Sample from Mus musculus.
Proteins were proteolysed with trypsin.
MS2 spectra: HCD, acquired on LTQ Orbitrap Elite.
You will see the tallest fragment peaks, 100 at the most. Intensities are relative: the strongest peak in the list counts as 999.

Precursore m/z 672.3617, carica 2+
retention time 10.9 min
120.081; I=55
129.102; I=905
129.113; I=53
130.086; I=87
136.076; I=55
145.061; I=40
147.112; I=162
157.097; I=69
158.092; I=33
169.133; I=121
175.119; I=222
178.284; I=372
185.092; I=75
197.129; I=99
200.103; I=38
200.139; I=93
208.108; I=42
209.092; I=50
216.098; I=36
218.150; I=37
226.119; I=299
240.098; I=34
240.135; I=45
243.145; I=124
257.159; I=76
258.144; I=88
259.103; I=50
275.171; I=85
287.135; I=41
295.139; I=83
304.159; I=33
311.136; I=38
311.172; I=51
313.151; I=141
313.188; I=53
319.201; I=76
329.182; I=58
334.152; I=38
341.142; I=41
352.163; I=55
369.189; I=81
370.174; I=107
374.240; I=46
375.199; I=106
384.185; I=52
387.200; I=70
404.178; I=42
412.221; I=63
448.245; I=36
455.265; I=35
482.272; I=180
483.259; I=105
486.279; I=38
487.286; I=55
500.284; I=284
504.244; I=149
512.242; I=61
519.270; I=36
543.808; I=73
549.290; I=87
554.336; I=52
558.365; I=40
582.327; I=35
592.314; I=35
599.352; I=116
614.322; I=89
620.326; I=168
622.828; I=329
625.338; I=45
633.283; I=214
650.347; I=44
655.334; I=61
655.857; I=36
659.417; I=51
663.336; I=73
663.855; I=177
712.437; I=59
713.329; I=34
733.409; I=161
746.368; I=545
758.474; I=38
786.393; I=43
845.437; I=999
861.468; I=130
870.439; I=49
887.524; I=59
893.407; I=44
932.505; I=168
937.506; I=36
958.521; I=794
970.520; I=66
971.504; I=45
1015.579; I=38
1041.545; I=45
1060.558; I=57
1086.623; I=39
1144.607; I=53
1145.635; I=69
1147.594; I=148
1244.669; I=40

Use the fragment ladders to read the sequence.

The precursor ion at m/z 672.3617 carries charge 2+, so its neutral mass is 1342.709 Da.

y ions, from the C-terminus, starting at water plus a proton (19.018):
y1 147.112: +128.094 = K
y2 218.150: +71.038 = A
y3 319.201: +101.051 = T
y4 448.245: +129.044 = E
y5 549.290: +101.045 = T
y6 620.326: +71.036 = A
y7 733.409: +113.083 = L/I
y8 861.468: +128.059 = Q
y9 932.505: +71.037 = A
y10 1060.558: +128.053 = Q
y11 1147.594: +87.036 = S
Beyond the last y ion, up to the whole peptide (MH+): 196.12 = a gap consistent with P + V

b ladder from the N-terminus, baseline proton = 1.007:
b2 197.129: +196.122 = a gap consistent with P + V
b4 412.221: +215.092 = a gap consistent with N + T, or Q + S
b5 483.259: +71.038 = A

What the steps support is <196.122>SQAQLATETAK; they leave the rest open. I and L are not distinguished.

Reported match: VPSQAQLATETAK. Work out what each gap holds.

Gap 196.122 -> VP (196.121)
Whole peptide: calculated 1342.709 Da, measured 1342.709.

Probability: 99%
Identified fragments:
m/z 147.112: y1 +K
m/z 218.150: y2 +A
m/z 319.201: y3 +T
m/z 448.245: y4 +E
m/z 549.290: y5 +T
m/z 620.326: y6 +A
m/z 733.409: y7 +L
m/z 861.468: y8 +Q
m/z 932.505: y9 +A
m/z 1060.558: y10 +Q
m/z 1147.594: y11 +S
m/z 1244.669: y12 +P
m/z 622.828: y12++
m/z 197.129: b2 +VP
m/z 412.221: b4 +SQ
m/z 483.259: b5 +A
m/z 129.102: y1-H2O
m/z 130.086: y1-NH3
m/z 200.139: y2-H2O
m/z 614.322: y12-NH3++
m/z 169.133: a2
m/z 455.265: a5
m/z 663.855: p-NH3++
m/z 287.135: int SQA
m/z 295.139: int PSQ-H2O
m/z 313.151: int PSQ
m/z 313.188: int AQL
Apparently also in the isolation window: GSNKLVIEEAER, charge 2, m/z 672.86; its peaks: b2 145.061, y1 175.119, b3 259.103, y2 304.159, y3 375.199, b4 387.200, b5 500.284, y4 504.244, b6 599.352, y5 633.283, b7 712.437, y6 746.368, y7 845.437, y8 958.521, b9 970.520, y9 1086.623